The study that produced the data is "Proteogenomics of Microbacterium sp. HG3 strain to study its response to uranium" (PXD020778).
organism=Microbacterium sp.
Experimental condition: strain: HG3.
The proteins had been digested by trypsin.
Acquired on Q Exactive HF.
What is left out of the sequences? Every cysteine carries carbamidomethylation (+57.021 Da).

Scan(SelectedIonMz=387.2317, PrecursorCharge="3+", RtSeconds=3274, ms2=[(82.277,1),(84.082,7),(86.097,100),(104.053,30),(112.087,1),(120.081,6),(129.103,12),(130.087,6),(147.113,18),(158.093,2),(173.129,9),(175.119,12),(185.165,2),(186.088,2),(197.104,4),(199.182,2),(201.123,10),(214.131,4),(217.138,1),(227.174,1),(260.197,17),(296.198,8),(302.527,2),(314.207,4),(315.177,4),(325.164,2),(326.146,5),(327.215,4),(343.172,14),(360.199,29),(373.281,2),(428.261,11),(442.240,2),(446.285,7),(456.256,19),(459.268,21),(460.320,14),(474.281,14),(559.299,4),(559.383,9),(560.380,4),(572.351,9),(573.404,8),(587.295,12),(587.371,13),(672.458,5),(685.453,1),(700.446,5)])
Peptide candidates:
  GREIMLSLLK - probable
Formula: C51H94N14O14S; Mass error: -5.3 ppm; Intensity explained: 69%; Backbone bonds with an ion: 8 of 9; Residues the ladder does not order: G1-R2
Annotation: immonium K-NH3 84.08 | immonium L/I 86.10 | immonium M 104.05 | immonium R-NH3 112.09 | y1-H2O 129.10 | y1-NH3 130.09 | y1 147.11 | internal LS-CO 173.13 | b2-NH3 197.10 | internal LL-CO 199.18 | internal LS 201.12 | b2 214.13 | internal LL 227.17 | y2 260.20 | internal LSL-H2O 296.20 | internal LSL 314.21 | a3 315.18 | b3-H2O 325.16 | b3-NH3 326.15 | b3 343.17 | y3 373.28 | a4 428.26 | b8-NH3 2+ 442.24 | b4 456.26 | y4 460.32 | a5 559.30 | y5 573.40 | b5 587.30
Probable co-eluting peptide: RGLFLLVGQR (3+, m/z 386.91): y1 175.12 | b3 327.22 | y3 360.20 | y4 459.27 | b4 474.28 | y5 572.35 | b5 587.37